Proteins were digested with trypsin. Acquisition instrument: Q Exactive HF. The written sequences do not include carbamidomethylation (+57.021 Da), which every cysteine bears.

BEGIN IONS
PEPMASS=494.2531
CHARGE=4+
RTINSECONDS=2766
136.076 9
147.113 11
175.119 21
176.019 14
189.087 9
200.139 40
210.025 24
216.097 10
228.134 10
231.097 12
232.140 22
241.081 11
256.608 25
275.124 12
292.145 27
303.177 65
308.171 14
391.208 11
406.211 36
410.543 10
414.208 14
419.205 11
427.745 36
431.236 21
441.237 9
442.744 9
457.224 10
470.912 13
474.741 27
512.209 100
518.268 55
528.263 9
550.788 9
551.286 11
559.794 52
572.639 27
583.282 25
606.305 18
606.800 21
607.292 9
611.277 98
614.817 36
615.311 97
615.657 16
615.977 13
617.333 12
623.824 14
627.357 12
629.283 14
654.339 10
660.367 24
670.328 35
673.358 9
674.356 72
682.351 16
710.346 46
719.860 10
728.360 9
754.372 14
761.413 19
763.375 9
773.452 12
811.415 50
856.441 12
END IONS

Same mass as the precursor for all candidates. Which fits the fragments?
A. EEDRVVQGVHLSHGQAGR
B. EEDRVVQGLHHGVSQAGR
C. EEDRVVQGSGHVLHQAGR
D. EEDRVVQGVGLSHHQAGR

B, that is, EEDRVVQGLHHGVSQAGR. Matched b and y ions per candidate: 12 for A, 18 for B, 12 for C and 12 for D.

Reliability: 99%
Labelled peaks: y1+ = 175.119 | y2+ = 232.140 | y3+ = 303.177 | y4+ = 431.236 | y5+ = 518.268 | y6+ = 617.333 | y7+ = 674.356 | y8+ = 811.415 | y8++ = 406.211 | y9++ = 474.741 | y11++ = 559.794 | y12++ = 623.824 | y13++ = 673.358 | y16+++ = 572.639 | y17+++ = 615.657 | b5+ = 629.283 | b6+ = 728.360 | b8++ = 457.224 | y4-NH3+ = 414.208 | y11-H2O++ = 550.788 | y11-NH3++ = 551.286 | y12-H2O++ = 614.817 | y12-NH3++ = 615.311 | b2-H2O+ = 241.081 | b4-H2O+ = 512.209 | b4-H2O++ = 256.608 | b5-H2O+ = 611.277 | b6-H2O+ = 710.346 | b12-H2O++ = 670.328 | b13-H2O++ = 719.860 | b14-H2O++ = 763.375 | a2+ = 231.097 | int(VQ-CO) = 200.139 | int(SQ) = 216.097 | int(VQ) = 228.134 | int(HH) = 275.124 | int(GLH) = 308.171